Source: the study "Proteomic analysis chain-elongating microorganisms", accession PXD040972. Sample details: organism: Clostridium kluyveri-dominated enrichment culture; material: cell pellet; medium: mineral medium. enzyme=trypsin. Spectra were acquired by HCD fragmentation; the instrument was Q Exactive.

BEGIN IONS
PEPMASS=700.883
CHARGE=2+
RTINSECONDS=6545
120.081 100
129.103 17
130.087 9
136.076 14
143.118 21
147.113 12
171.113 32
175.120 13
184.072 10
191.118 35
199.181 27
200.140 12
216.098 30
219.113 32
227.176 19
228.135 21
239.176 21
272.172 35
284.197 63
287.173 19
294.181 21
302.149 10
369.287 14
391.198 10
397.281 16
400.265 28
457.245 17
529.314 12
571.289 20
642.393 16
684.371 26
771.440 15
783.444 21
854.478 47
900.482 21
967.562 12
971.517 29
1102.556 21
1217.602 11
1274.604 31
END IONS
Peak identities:
  147.11 y_1
  294.18 y_2
  457.25 y_3
  571.29 y_4
  684.37 y_5
  783.44 y_6
  854.48 y_7
  967.56 y_8
  219.11 b_2
  129.10 y_1-18
  130.09 y_1-17
  302.15 b_3-18
  191.12 a_2
  200.14 internal NI-28
  216.10 internal TN
  228.14 internal NI
  391.20 internal LNY
  120.08 imm(F)
  136.08 imm(Y)
Top hit: FATNIAVLNYFK, probability 0.99
Monoisotopic mass: 1399.7500 Da | Measured neutral mass: 1399.751 Da | Order taken from the database: F1-A2, T3-N4
Apparently also in the isolation window: IGIILGSGLGDMAEEIEKPR, 3+, precursor 700.04. Ions: b_2 171.11, y_1 175.12, y_2 272.17, b_3 284.20, b_4 397.28, y_3 400.27, y_5 642.39, y_6 771.44, y_7 900.48, y_8 971.52, y_9 1102.56, y_11 1274.60